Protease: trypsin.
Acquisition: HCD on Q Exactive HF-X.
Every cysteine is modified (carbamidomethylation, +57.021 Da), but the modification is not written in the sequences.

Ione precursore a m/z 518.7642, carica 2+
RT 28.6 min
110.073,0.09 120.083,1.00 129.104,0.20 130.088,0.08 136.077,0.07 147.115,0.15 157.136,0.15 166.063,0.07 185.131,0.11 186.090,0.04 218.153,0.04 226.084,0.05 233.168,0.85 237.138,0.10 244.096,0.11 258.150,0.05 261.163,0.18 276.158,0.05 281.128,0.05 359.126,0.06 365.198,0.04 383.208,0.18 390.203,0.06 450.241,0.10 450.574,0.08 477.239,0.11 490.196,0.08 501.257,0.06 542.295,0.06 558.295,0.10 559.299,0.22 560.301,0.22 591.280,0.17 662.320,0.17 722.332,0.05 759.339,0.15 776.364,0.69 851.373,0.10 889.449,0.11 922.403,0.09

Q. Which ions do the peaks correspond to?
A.
  147.115 y1
  276.158 y2
  390.203 y3
  477.239 y4
  591.280 y5
  662.320 y6
  776.364 y7
  889.449 y8
  261.163 b2
  129.104 y1-H2O
  130.088 y1-NH3
  258.150 y2-H2O
  759.339 y7-NH3
  233.168 a2
  186.090 int NA
  226.084 int NE-H2O
  244.096 int NE
  120.083 imm F

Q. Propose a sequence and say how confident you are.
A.
1. FLNANSNEK [confident, 99%]

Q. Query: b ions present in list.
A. b2.

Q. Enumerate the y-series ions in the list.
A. y1, y2, y3, y4, y5, y6, y7 and y8.

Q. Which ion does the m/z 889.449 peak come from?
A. The peak at m/z 889.449 is y8: the last 8 residues (LNANSNEK), charge 1+.

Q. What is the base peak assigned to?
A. The ion imm F gives the peak at m/z 120.083; it corresponds to the immonium ion of phenylalanine.